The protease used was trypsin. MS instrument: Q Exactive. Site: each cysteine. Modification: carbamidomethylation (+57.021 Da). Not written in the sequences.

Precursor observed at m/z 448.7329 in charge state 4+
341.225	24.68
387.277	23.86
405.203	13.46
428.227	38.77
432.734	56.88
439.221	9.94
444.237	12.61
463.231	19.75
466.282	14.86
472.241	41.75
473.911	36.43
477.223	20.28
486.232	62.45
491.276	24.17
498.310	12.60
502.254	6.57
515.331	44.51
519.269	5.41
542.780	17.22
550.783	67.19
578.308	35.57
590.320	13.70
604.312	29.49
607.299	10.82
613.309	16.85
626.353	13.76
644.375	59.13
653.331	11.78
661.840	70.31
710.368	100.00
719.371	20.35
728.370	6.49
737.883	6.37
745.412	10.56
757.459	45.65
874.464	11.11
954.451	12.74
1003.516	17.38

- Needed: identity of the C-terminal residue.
  R, that is, arginine.

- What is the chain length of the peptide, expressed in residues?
  Length: 15 residues.

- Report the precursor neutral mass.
  Evaluating 4 × (m/z − 1.00728) gives 1790.902 Da.

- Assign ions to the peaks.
  387.277 = y3, 432.734 = prec-CH4SO 4+, 444.237 = prec-H2O 4+, 473.911 = y12 3+, 491.276 = y8 2+, 498.310 = y4-NH3, 515.331 = y4, 604.312 = y10-H2O 2+, 613.309 = y10 2+, 644.375 = y5, 653.331 = y11-NH3 2+, 661.840 = y11 2+, 710.368 = y12 2+, 757.459 = y6

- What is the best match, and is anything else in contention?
  1. M[Oxidation]PKPPEDSHLEQIVR [0.99]

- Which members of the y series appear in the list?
  y3, y4, y5, y6, y8, y10, y11 and y12.

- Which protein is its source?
  Acetolactate synthase, chloroplastic (ALS, P17597), residues 280 to 294 (shared; other genes: 3).